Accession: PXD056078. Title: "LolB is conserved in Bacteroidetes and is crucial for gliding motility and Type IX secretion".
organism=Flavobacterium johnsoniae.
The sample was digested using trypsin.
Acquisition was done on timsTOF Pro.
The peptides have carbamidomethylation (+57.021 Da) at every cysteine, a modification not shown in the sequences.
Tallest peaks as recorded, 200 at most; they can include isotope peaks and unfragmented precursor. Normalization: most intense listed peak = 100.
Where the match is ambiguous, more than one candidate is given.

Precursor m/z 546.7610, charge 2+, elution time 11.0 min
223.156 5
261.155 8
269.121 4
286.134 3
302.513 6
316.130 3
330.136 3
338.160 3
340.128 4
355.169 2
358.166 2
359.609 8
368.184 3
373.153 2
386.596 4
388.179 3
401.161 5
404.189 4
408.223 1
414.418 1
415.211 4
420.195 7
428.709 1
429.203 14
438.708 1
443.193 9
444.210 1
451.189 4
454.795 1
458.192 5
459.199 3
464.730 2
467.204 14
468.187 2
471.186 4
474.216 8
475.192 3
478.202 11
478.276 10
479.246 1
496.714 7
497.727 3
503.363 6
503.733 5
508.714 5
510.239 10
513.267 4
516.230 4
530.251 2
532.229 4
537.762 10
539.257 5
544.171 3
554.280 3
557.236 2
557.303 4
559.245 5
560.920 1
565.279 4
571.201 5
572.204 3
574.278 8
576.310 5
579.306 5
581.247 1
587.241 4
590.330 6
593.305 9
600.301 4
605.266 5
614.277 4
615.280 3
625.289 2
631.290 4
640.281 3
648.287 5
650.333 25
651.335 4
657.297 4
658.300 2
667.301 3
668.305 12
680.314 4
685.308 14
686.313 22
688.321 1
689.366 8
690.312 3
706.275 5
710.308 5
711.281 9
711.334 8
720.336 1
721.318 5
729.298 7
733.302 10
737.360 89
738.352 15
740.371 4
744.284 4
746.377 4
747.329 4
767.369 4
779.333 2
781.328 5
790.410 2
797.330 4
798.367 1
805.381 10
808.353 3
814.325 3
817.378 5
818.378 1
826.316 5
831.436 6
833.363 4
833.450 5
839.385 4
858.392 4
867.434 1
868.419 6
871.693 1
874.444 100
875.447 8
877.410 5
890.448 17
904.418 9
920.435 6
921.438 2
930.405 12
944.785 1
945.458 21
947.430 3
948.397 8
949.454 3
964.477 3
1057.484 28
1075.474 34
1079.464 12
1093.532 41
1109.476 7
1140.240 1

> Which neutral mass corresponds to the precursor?
The calculation (m/z − 1.00728) × 2 returns 1091.507 Da.

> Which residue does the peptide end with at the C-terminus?
K, lysine.

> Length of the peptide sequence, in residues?
Residue count: 10.

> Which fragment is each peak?
261.155,y2
408.223,y3
593.305,y5
650.333,y6
737.360,y7
945.458,y9
685.308,b7
720.336,y7-NH3
428.709,y8-H2O(2+)
429.203,y8-NH3(2+)
338.160,b3-H2O
667.301,b7-H2O
537.762,prec-H2O(2+)
651.335,y6+i

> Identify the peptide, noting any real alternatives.
FAHSGGQFNK
Assignment confidence: 0.99

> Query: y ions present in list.
y2, y3, y5, y6, y7 and y9.

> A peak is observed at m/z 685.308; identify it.
Peak m/z 685.308 -> b7: the first 7 residues (FAHSGGQ), charge 1+.